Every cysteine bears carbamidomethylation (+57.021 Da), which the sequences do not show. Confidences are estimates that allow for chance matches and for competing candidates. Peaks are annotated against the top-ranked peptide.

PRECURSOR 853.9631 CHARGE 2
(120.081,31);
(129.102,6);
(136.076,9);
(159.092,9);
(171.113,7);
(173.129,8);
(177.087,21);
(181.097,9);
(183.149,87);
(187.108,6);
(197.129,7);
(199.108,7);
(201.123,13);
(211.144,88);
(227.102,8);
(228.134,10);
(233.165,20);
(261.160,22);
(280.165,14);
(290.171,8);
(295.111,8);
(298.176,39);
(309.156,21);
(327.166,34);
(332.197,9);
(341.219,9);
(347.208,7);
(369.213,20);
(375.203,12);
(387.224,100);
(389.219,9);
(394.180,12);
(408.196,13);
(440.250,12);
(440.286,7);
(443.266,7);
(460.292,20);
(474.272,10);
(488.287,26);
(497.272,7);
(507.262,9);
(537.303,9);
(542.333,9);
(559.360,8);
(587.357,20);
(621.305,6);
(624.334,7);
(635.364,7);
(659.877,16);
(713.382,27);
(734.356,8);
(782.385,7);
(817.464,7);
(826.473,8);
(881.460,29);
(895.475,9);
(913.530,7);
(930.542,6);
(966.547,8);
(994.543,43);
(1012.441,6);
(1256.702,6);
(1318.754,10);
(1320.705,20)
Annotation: y2 = 177.087; y3 = 290.171; y4 = 387.224; y7 = 713.382; y8 = 826.473; b2 = 261.160; b3 = 332.197; b4 = 389.219; b5 = 488.287; b6 = 587.357; b8 = 881.460; b9 = 994.543; b12 = 1320.705; y4-H2O = 369.213; y5-H2O = 497.272; b8-CH4SO = 817.464; b9-CH4SO = 930.542; b12-CH4SO = 1256.702; a2 = 233.165; a5 = 460.292; a6 = 559.360; a9 = 966.547; internal AGV = 228.134; internal PLS-H2O = 280.165; internal PLS = 298.176; internal PTQ-H2O = 309.156; internal PTQ = 327.166; internal FAGV = 375.203; internal VFM[+15.9949] = 394.180; internal FM[+15.9949]L = 408.196; internal LPTQ = 440.250; internal VFM[+15.9949]L = 507.262; internal PTQPL = 537.303; internal PTQPLS = 624.334; immonium F = 120.081
Call: LFAGVVFM[+15.9949]LPTQPLSA
Estimated probability: 99%
Elemental formula: C81H127N17O21S
Cleavages seen: 10 of 15
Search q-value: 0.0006
Precursor neutral mass: 1705.912 Da
Termini: one end was not made by the enzyme

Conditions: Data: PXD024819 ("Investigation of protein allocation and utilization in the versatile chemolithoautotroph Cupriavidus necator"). The analysed material came from Cupriavidus necator H16. Bead-beating lysis in urea/TEAB, DTT reduction, chloroacetamide alkylation, Lys-C and trypsin digestion, SPE cleanup; nanoLC C18 (50 cm) 90 min gradient on Q Exactive HF, data-dependent top-8 acquisition, label-free. Sample conditions: strain: H16 (DSM 428); genome: GCA_000009285.2; material: whole cells; setting: chemostat steady state; medium: minimal medium, ammonium limitation (fructose carbon source); dilution rate: 0.25 per hour. The digestion used trypsin. Fragment spectra were generated by HCD and measured on Q Exactive HF.